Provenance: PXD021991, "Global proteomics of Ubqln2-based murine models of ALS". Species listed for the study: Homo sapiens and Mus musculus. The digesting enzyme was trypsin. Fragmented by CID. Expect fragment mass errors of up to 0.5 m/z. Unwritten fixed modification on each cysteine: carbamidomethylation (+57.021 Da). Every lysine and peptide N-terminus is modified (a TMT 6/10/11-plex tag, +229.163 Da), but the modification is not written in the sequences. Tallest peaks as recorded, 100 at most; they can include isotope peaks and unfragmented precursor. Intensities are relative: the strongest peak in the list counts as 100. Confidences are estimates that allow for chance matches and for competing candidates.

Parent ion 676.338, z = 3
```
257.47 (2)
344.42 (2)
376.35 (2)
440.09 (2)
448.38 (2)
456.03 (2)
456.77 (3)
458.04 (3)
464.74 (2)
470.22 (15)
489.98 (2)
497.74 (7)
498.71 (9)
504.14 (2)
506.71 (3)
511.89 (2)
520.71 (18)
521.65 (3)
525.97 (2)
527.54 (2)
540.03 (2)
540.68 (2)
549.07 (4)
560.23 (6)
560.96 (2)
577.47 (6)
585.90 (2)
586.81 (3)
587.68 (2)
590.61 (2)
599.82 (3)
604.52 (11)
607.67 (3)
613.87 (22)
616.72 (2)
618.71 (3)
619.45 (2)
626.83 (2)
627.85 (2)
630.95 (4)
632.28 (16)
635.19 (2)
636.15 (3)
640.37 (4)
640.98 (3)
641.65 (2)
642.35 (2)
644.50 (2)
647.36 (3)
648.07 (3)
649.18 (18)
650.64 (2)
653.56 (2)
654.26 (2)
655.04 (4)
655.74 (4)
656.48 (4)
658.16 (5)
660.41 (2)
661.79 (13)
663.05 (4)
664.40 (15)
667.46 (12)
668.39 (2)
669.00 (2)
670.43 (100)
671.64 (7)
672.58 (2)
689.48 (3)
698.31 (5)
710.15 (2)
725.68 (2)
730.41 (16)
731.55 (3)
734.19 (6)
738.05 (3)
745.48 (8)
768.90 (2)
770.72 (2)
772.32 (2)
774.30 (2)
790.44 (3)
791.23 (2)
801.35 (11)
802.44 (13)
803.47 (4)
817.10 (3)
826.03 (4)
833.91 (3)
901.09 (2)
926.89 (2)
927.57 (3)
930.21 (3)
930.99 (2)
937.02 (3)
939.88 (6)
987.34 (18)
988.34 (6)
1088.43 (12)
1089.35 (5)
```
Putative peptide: CLELGHTGEAGPQAMAR (secure)
Molecular formula: C81[13C]4H140N25[15N]O27S2; Calculated monoisotopic mass: 2025.9927 Da; Bond coverage: 7 of 16; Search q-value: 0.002; Source protein: Phosphoribosylformylglycinamidine synthase (Pfas, Q5SUR0); Residues: 974-990; Residues the ladder does not order: C1-E3, G8-E9, G11-R17
Peak labels: 470.22 b6²⁺, 520.71 b7²⁺, 632.28 b3, 649.18 b10²⁺, 670.43 parent-H2O³⁺, 698.31 y14²⁺, 730.41 y7, 731.55 y7 iso1, 745.48 b4, 801.35 y8, 802.44 b5, 803.47 b5 iso1, 987.34 y10, 988.34 y10 iso1, 1088.43 y11, 1089.35 y11 iso1